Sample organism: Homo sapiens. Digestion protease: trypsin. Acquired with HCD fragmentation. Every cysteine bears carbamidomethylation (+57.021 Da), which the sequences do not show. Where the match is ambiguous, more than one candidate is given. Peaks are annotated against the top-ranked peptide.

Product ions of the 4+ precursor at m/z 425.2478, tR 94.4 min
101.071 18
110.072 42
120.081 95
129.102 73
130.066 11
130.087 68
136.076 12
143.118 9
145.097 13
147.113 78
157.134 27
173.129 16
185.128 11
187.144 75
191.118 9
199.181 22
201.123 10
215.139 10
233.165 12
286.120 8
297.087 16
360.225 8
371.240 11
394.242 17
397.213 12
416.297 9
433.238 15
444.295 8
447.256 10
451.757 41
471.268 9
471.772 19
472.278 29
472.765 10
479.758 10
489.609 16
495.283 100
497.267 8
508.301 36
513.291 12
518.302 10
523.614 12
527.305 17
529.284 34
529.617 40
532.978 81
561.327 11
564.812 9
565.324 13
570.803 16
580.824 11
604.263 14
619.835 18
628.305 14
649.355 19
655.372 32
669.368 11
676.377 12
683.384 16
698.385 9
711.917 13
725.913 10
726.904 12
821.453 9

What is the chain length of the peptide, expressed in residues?
The peptide is 16 residues long.

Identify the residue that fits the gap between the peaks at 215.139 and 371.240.
The gap amounts to 156.101; the matching residue is arginine (R) at residue mass 156.101.

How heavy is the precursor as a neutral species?
Taking the proton mass 1.00728 off the m/z and then multiplying by 4 gives 1696.962 Da.

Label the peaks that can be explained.
- 147.113: y1 +K
- 360.225: y4 +GGV
- 447.256: y5 +S
- 394.242: y8 2+ +RLA
- 451.757: y9 2+ +D
- 508.301: y10 2+ +I
- 565.324: y11 2+ +N
- 495.283: y14 3+ +RTP
- 532.978: y15 3+ +I
- 215.139: b2 +TI
- 371.240: b3 +R
- 683.384: b6 +TPN
- 698.385: b13 2+
- 726.904: b14 2+ +G
- 129.102: y1-H2O
- 130.087: y1-NH3
- 187.144: a2
- 157.134: int LA-CO
- 185.128: int LA

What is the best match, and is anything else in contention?
1. TIRTPNIDRLASGGVK, probability 0.99

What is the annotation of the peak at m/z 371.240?
m/z 371.240 is due to b3, that is, the first 3 residues (TIR), charge 1+.